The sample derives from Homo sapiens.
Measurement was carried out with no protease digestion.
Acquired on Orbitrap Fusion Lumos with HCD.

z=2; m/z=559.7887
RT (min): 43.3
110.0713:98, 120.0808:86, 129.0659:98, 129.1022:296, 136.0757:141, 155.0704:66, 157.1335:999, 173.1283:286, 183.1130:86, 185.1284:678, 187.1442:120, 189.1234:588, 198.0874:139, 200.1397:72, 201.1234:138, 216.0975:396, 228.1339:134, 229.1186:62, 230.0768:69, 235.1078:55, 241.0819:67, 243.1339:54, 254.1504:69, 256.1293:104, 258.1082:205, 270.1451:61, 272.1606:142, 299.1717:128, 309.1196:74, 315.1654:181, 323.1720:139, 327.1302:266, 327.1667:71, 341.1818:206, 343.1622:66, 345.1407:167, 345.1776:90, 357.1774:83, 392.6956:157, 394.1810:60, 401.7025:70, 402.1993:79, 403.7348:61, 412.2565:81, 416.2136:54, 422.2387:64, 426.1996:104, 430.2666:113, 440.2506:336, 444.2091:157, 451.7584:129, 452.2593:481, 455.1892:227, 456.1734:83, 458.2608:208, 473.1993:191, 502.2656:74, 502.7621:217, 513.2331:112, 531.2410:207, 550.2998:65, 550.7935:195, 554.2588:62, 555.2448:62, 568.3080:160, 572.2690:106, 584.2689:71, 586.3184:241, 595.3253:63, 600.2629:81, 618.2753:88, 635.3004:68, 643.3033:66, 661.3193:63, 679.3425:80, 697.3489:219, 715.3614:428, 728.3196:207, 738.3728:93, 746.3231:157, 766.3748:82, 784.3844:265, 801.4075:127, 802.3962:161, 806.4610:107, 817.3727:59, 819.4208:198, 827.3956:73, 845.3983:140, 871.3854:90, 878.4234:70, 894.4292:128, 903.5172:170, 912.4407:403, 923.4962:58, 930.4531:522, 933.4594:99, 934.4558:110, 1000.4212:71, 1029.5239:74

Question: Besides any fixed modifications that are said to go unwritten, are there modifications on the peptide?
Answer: No, nothing to report.

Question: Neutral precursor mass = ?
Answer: From (m/z − 1.00728) × 2 we get 1117.563 Da.

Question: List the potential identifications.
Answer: ALSSVQESQVA
Assignment confidence: very high

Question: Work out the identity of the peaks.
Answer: 157.13: a2 | 185.13: b2 | 189.12: y2 | 254.15: b3-H2O | 272.16: b3 | 299.17: y3-H2O | 315.17: internal-SVQ | 327.13: internal-QES-H2O | 341.18: b4-H2O | 345.14: internal-QES | 357.18: internal-VQE | 402.20: internal-SSVQ | 430.27: a5 | 440.25: b5-H2O | 444.21: internal-SVQE | 458.26: b5 | 473.20: internal-QESQ | 568.31: b6-H2O | 586.32: b6 | 643.30: y6-H2O | 661.32: y6 | 697.35: b7-H2O | 715.36: b7 | 784.38: b8-H2O | 802.40: b8 | 912.44: b9-H2O | 930.45: b9 | 934.46: y9 | 1029.52: b10

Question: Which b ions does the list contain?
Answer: b2, b3, b5, b6, b7, b8, b9 and b10.

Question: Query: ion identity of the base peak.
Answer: It is a2 at m/z 157.1335: the first 2 residues (AL), charge 1+, minus CO.

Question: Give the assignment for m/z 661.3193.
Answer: Identity of m/z 661.3193: y6 - the last 6 residues (QESQVA), charge 1+.

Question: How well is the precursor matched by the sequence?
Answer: Calculated m/z: 559.7880; error: +1.2 ppm.